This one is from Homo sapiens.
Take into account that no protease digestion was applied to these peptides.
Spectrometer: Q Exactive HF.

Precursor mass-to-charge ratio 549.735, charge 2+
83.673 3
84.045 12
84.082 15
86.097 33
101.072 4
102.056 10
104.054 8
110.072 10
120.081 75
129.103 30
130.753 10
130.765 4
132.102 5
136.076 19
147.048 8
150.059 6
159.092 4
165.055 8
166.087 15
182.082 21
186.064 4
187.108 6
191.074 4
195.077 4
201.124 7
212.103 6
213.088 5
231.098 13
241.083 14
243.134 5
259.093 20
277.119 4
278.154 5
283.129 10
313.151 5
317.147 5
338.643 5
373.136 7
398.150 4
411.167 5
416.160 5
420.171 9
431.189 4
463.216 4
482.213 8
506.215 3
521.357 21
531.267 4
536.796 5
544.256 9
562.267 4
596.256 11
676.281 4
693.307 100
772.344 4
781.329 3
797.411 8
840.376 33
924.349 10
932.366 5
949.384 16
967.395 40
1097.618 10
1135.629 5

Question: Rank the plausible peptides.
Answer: EEFPNTCKM, confident, 99%

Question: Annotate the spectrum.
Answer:
693.307 → y6
120.081 → Imm-F
840.376 → y7
259.093 → b2
84.082 → Imm-K-NH3
241.083 → b2-H2O
231.098 → a2
84.045 → Imm-E-H2O
596.256 → y5
102.056 → a1
544.256 → internal-PNTCK
104.054 → Imm-M
482.213 → y4
212.103 → internal-PN
150.059 → y1
338.643 → y6-NH3(2+)
278.154 → y2
313.151 → internal-PNT
416.160 → internal-PNTC
676.281 → y6-NH3
277.119 → internal-EF

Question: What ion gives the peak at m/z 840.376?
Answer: The ion at m/z 840.376 is y7, corresponding to the last 7 residues (FPNTCKM), charge 1+.

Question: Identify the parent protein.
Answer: Lon protease homolog 2, peroxisomal (LONP2, Q86WA8), residues 131 to 139.

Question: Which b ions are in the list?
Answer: b2.

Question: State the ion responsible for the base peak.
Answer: Ion y6 is the peak at m/z 693.307: the last 6 residues (PNTCKM), charge 1+.